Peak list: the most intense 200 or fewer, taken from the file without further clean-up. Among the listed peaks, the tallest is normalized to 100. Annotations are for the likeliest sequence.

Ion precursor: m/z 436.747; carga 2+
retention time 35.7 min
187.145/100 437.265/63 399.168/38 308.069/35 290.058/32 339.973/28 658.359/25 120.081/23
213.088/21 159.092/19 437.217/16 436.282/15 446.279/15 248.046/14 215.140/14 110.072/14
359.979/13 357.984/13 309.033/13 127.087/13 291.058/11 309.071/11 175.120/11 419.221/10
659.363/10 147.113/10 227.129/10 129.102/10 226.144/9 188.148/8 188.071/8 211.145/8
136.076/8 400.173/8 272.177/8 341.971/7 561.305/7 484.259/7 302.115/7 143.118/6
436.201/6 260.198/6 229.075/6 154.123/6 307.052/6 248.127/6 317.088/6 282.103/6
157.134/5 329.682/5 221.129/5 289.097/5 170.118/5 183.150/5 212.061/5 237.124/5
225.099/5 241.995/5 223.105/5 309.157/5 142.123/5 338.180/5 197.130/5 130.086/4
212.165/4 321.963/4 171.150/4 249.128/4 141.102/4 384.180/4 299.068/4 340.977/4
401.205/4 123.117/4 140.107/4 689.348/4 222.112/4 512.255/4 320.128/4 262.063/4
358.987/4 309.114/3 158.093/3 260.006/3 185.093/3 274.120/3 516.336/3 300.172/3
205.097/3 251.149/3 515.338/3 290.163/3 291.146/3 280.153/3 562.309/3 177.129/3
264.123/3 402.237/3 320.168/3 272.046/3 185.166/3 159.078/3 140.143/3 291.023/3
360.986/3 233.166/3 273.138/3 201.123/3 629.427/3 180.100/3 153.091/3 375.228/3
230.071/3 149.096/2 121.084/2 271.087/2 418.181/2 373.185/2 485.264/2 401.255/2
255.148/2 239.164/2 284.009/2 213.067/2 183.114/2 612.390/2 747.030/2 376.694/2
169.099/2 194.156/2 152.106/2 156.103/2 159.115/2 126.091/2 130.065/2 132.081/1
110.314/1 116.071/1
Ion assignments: [(147.113, "y1"), (260.198, "y2"), (446.279, "y3"), (561.305, "y4"), (658.359, "y5"), (329.682, "y5++"), (215.140, "b2"), (129.102, "y1-H2O"), (130.086, "y1-NH3"), (197.130, "b2-H2O"), (187.145, "a2"), (399.168, "internal-PDW"), (512.255, "internal-LPDW"), (159.092, "imm W"), (188.148, "a2 M+1"), (400.173, "internal-PDW M+1"), (562.309, "y4 M+1"), (659.363, "y5 M+1")]
Likeliest peptide: TLPDWLK - fairly high, 95%
Chemical formula: C42H65N9O11; Intensity explained: 28%; Cleavages seen: 5 of 6; Protein: Multifunctional protein r (r, P05990); Residues: 116-122; Protein's organism: Drosophila melanogaster; Precursor neutral mass: 871.479 Da; Residues whose order the peaks leave open: T1-L2

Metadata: The sample material stems from Drosophila melanogaster. The sample: strain: Schneider 2 (S2) cells; material: cultured cells; medium: Sf-900II serum-free medium. The sample was digested using trypsin.